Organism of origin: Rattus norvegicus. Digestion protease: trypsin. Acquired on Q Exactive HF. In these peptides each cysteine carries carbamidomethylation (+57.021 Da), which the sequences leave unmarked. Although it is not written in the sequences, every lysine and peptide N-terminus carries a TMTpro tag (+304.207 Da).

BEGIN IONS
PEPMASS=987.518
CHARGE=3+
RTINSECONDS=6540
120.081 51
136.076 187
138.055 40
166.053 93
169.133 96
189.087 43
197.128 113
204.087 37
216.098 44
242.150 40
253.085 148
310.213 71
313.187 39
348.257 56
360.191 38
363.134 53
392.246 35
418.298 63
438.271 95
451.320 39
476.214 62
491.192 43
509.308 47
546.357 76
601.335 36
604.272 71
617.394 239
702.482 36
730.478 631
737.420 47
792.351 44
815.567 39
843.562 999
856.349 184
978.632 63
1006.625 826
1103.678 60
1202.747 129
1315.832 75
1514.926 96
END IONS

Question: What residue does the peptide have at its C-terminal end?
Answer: Methionine (M).

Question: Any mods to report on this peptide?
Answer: Yes, this peptide carries oxidation on M23.

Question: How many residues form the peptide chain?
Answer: The peptide has 23 residues.

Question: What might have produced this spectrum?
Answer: LQALIYPVLQALDFNTPSYQQSM[Oxidation]
Match confidence: 0.99

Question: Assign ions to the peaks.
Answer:
mz,ion
120.081,immonium F
136.076,immonium Y
166.053,y1
169.133,int PV-CO
189.087,y2-CH4SO
197.128,int PV
216.098,int NT
242.150,int LQ
253.085,y2
310.213,int PVL
313.187,int QAL
360.191,int YPV
363.134,y3-H2O
418.298,b1
438.271,int PVLQ
476.214,int PSYQ
491.192,y4-H2O
509.308,int PVLQA
546.357,b2
604.272,int PSYQQ
617.394,b3
702.482,a4
730.478,b4
792.351,y7-CH4SO
815.567,a5
843.562,b5
856.349,y7
978.632,a6
1006.625,b6
1103.678,b7
1202.747,b8
1315.832,b9
1514.926,b11

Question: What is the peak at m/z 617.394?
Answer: The ion b3 gives the peak at m/z 617.394; it corresponds to the first 3 residues (LQA), charge 1+.